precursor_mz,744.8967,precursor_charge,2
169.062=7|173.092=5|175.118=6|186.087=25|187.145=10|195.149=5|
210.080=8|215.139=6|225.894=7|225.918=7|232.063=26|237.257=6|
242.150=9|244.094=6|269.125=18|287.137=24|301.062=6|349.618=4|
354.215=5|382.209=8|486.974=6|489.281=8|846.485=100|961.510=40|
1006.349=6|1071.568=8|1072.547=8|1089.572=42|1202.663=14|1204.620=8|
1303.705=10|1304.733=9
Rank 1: GQTLQDPFLNSLR
Probability: 99%
Chemical formula: C65H105N19O21
Precursor error: +3.8 ppm
Backbone bonds with an ion: 7 of 12
Stretches of unproven order: G1-Q2, P7-L9, N10-L12
Fragment assignments: b2-17 169.062 | y1 175.118 | b2 186.087 | internal TL-28 187.145 | internal TL 215.139 | internal LQ 242.150 | internal QD 244.094 | b3-18 269.125 | b3 287.137 | b4-18 382.209 | y4 489.281 | y7 846.485 | y8 961.510 | y9-18 1071.568 | y9-17 1072.547 | y9 1089.572 | y10 1202.663 | y11 1303.705

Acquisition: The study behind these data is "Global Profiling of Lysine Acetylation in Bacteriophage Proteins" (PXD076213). The proteins had been digested by trypsin. Spectra were recorded on Q Exactive HF using HCD fragmentation.